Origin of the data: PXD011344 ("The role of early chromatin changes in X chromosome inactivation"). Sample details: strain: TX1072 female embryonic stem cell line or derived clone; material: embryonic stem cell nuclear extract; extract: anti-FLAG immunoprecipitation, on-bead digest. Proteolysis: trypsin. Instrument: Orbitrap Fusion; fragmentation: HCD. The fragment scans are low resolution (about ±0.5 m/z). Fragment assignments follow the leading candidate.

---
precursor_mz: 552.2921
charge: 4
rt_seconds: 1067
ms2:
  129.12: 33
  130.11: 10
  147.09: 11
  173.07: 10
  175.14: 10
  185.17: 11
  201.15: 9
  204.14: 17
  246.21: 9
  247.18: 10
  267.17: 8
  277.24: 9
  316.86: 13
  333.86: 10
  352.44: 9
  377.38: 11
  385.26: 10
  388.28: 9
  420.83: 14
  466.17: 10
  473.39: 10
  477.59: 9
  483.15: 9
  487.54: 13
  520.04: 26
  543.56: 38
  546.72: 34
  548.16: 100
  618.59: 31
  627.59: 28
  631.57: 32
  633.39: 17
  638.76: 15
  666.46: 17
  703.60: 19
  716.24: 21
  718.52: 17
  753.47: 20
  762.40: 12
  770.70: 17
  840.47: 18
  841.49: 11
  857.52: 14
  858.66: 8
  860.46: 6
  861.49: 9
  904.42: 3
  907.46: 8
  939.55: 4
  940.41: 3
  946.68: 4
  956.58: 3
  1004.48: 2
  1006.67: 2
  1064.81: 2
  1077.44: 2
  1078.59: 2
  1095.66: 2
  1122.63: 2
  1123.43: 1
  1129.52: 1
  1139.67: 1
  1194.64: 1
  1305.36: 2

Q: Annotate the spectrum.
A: {"129.12": "y1-H2O+", "147.09": "y1+", "277.24": "y4++", "333.86": "y5++", "377.38": "y6++", "420.83": "y7++", "466.17": "y3+", "477.59": "y8++", "548.16": "precursor-H2O++++", "618.59": "b12-H2O++", "627.59": "b12++", "631.57": "y17+++", "666.46": "y5+", "718.52": "b14-H2O++", "753.47": "y6+", "840.47": "y7+", "841.49": "y7+ M+1", "860.46": "y15-H2O++", "946.68": "y17++", "1139.67": "y10+"}

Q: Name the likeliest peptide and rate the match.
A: EGKGPEERPSSVLSSLSYRK - 99%

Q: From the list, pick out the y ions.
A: y1, y3, y4, y5, y6, y7, y8, y10 and y17.

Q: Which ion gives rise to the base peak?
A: At m/z 548.16 the ion is precursor-H2O++++, which denotes the whole peptide after loss of water.